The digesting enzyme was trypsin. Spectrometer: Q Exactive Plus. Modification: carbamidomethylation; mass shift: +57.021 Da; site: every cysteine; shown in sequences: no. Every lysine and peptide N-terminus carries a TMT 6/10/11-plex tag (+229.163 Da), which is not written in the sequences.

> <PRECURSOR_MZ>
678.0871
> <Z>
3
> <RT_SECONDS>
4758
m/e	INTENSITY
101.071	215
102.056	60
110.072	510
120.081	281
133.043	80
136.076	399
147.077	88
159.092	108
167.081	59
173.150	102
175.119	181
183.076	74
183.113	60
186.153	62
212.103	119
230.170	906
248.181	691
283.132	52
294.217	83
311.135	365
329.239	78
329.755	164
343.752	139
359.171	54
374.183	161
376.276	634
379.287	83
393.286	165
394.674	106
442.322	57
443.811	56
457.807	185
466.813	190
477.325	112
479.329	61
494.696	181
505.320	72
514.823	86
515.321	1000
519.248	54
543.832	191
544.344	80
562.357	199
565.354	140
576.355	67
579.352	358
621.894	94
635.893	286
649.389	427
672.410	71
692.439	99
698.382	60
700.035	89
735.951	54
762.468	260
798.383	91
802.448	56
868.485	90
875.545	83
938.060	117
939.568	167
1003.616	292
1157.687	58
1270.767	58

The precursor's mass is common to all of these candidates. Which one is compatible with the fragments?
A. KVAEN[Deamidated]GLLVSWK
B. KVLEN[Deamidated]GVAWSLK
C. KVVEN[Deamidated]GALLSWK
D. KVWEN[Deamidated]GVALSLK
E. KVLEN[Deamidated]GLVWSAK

Candidate C: KVVEN[Deamidated]GALLSWK. Matching b and y ions: 7 for A, 6 for B, 18 for C, 3 for D and 3 for E.

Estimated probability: 99%
Assigned peaks: 515.32 [b5++] | 230.17 [whole tag] | 376.28 [y1] | 649.39 [y3] | 579.35 [b7++] | 1003.62 [y7] | 635.89 [b8++] | 762.47 [y4] | 562.36 [y2] | 543.83 [b6++] | 457.81 [b4++] | 393.29 [b3++] | 343.75 [b2++] | 159.09 [imm. W] | 692.44 [b9++] | 294.22 [b1++] | 875.55 [y5] | 544.34 [y2-H2O] | 672.41 [parent-NH3+++] | 102.06 [imm. E] | 1157.69 [b7] | 1270.77 [b8] | 735.95 [b10++]